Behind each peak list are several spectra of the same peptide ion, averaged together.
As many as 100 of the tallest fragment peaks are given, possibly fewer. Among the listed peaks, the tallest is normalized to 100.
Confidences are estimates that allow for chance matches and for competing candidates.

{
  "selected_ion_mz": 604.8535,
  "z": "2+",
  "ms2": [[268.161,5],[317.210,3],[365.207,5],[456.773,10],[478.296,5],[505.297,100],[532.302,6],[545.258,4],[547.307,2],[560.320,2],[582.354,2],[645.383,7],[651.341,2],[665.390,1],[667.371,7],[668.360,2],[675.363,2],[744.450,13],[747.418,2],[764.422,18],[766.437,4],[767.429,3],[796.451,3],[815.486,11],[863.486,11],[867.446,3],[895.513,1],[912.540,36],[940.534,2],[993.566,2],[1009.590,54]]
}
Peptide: AQPPAVLSQAVK [very high]
Modifications: none
Theoretical neutral mass: 1207.6925 Da
Share of listed intensity explained: 84%
Backbone bonds with an ion: 8 of 11
Residues the ladder does not order: A1-Q2, A10-K12
Fragment annotation:
y3 317.21
y5 532.30
y6 645.38
y7 744.45
y8 815.49
y9 912.54
y9 2+ 456.77
y10 1009.59
y10 2+ 505.30
b8 764.42
y9-NH3 895.51
y11-H2O 2+ 560.32
PAV internal 268.16
PPAV internal 365.21
PPAVL internal 478.30

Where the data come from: The sample was obtained from Zea mays. Fragment ions were generated by CID.